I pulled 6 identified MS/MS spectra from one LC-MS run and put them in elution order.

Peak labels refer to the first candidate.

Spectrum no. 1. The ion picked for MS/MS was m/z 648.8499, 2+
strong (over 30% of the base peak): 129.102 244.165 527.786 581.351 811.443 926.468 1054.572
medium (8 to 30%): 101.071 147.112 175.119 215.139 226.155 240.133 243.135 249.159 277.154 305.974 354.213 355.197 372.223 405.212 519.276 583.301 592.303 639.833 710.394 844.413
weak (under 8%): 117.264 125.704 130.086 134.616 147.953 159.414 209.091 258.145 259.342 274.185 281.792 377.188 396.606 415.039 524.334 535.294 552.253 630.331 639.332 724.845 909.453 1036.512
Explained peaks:
y1: 175.119
y2: 274.185
y4: 524.334
y5: 581.351
y6: 710.394
y7: 811.443
y8: 926.468
y9: 1054.572
y9²⁺: 527.786
y10²⁺: 592.303
b2: 243.135
y9-NH3²⁺: 519.276
y10-H2O²⁺: 583.301
a2: 215.139
internal EK-H2O: 240.133
internal EK: 258.145
First choice: IEKDTEGHLVR
Certainty: high, 99%
Precursor mass error: +1.5 ppm
Bonds covered: 9 of 10
Protein: Na(+)/H(+) exchange regulatory cofactor NHE-RF3 (PDZK1, Q5T2W1)
Species: Homo sapiens
Stretches of unproven order: H8-L9

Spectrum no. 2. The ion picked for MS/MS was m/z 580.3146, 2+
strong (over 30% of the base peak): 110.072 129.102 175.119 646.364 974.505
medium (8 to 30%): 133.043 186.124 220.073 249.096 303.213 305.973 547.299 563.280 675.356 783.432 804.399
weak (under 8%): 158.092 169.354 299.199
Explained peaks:
y1: 175.119
y2: 303.213
y5: 675.356
y6: 804.399
y8: 974.505
b2: 186.124
y1-NH3: 158.092
First choice: GKGLEGWEKR
Certainty: high, 99%
Precursor mass error: +0.1 ppm
Bonds covered: 5 of 9
Protein: Adenylosuccinate synthetase isozyme 2 (ADSS2, P30520)
Species: Homo sapiens
Stretches of unproven order: G1-K2, G3-L4, G6-E8

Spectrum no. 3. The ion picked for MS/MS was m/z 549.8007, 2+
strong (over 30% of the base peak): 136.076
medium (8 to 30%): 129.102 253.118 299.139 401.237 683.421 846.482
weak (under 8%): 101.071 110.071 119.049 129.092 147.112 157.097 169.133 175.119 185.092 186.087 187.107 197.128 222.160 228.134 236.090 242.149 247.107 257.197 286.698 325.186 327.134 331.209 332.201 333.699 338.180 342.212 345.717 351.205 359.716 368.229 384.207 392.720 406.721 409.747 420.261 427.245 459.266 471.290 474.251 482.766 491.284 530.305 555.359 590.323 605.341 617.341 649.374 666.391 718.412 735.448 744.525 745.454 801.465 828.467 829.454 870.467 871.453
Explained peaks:
y2: 253.118
b2: 257.197
b5: 555.359
b6: 683.421
b6²⁺: 342.212
b7: 846.482
b6-NH3: 666.391
b6-NH3²⁺: 333.699
b7-H2O: 828.467
b7-NH3: 829.454
internal AN: 186.087
internal NL: 228.134
internal LQ: 242.149
internal YY-CO: 299.139
internal YY: 327.134
imm Q: 101.071
imm Y: 136.076
First choice: KKANLQYYA
Certainty: high, 98%
Precursor mass error: -0.1 ppm
Bonds covered: 4 of 8
Protein: 26S proteasome regulatory subunit 6A (PSMC3, P17980)
Species: Homo sapiens
Stretches of unproven order: A3-L5, Y8-A9

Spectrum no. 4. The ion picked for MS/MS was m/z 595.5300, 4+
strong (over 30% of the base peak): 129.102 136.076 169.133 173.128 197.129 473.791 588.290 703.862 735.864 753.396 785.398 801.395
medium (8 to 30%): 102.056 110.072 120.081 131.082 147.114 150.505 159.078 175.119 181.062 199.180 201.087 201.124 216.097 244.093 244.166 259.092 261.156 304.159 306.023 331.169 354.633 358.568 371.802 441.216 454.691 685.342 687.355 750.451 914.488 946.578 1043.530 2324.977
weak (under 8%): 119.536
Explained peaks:
y1: 175.119
y2: 304.159
y3: 441.216
y4: 588.290
y5: 687.355
y6: 801.395
y7: 914.488
y8: 1043.530
b2: 201.124
a2: 173.128
internal SA-CO: 131.082
internal SA: 159.078
internal AE: 201.087
internal EE: 259.092
imm E: 102.056
imm H: 110.072
imm F: 120.081
imm Y: 136.076
First choice: TVM(+15.99)AHGC(+57.02)YLSAEELNVFHER
Certainty: fairly high, 90%
Precursor mass error: +5.3 ppm
Bonds covered: 9 of 19
Protein: Guanine deaminase (GDA, Q9Y2T3)
Species: Homo sapiens
Stretches of unproven order: T1-V2, M3-E12

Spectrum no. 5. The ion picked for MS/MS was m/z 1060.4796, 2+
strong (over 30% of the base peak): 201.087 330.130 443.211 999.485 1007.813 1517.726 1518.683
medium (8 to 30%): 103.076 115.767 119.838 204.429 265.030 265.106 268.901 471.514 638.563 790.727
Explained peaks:
y8: 999.485
y13: 1517.726
b2: 201.087
b3: 330.130
b4: 443.211
First choice: AEELC(+57.02)PGYSNPNYMYLAK
Certainty: fairly high, 90%
Precursor mass error: +2.6 ppm
Bonds covered: 5 of 17
Protein: Regulator of microtubule dynamics protein 2 (RMDN2, Q96LZ7)
Species: Homo sapiens
Stretches of unproven order: A1-E2, P6-N10, P11-K18

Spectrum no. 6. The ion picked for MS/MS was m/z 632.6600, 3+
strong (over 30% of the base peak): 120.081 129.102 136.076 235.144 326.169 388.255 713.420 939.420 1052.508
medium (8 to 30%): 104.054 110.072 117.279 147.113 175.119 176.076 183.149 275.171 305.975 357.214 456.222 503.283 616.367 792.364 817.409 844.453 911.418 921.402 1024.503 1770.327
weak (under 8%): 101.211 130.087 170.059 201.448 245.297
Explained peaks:
y1: 147.113
y3: 275.171
y4: 388.255
y5: 503.283
y6: 616.367
y7: 713.420
y7²⁺: 357.214
y8: 844.453
y14²⁺: 817.409
b7: 939.420
b8: 1052.508
y1-H2O: 129.102
y1-NH3: 130.087
b7-H2O: 921.402
a2: 235.144
a8: 1024.503
internal PLD: 326.169
imm M: 104.054
imm F: 120.081
imm Y: 136.076
First choice: YVEERDFIMPLDLGAK
Certainty: high, 99%
Precursor mass error: +4.4 ppm
Bonds covered: 9 of 15
Protein: D-2-hydroxyglutarate dehydrogenase, mitochondrial (D2HGDH, Q8N465)
Species: Homo sapiens
Stretches of unproven order: Y1-V2, E3-F7, G14-A15

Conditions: Sample from Homo sapiens. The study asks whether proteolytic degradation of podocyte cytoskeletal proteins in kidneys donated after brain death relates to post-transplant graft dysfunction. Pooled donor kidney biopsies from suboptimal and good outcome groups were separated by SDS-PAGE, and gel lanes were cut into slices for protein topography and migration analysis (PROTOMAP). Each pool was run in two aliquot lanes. Sample details: run type: fraction series; material: kidney cortex biopsy, pooled; fraction: gel slice 14. The digesting enzyme was trypsin. MS used: Q Exactive HF.